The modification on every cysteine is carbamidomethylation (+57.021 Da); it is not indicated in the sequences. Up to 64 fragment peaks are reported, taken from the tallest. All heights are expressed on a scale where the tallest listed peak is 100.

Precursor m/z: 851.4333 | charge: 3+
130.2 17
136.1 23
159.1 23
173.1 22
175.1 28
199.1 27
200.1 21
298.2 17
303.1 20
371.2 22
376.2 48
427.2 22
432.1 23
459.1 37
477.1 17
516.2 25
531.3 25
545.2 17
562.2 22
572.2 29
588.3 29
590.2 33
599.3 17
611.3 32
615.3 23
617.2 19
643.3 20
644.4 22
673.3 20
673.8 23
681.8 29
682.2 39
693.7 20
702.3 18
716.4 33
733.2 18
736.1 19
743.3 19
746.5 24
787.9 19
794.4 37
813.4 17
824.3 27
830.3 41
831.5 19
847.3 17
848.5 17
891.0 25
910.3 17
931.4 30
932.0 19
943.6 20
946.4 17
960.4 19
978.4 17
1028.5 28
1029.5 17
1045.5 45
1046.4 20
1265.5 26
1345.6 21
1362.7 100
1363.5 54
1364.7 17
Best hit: TVIGMPYDTLVPGYNTNTVNNLR
Posterior probability: 99%
Runners-up: none
Modified residues: none; Precursor error: +1.6 ppm; Precursor neutral mass: 2551.278 Da; Residues whose order the peaks leave open: T1-G4, M5-P6, Y7-T9, L10-V11, G13-Y14, N20-L22
Ion assignments:
1362.7 → y12
1363.5 → y12 M+1
1045.5 → y9
830.3 → y7
682.2 → y12^2+
716.4 → y6
931.4 → y8
1028.5 → y9-17
175.1 → y1
1265.5 → y11
516.2 → y4
615.3 → y5
136.1 → immonium Y
371.2 → b4
173.1 → a2
644.4 → b12^2+
1345.6 → y12-17
1046.4 → y9 M+1
787.9 → y14^2+
960.4 → b9-18 or b18-18^2+
831.5 → y7 M+1
599.3 → b6
813.4 → y7-17
1029.5 → y9-17 M+1
978.4 → b9

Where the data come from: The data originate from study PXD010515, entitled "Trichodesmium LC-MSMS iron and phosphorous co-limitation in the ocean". Sample source (organism): Trichodesmium erythraeum IMS101. Sample conditions: strain: IMS101. The protease here was trypsin. MS used: Orbitrap Fusion. Expect fragment mass errors of up to 0.5 m/z.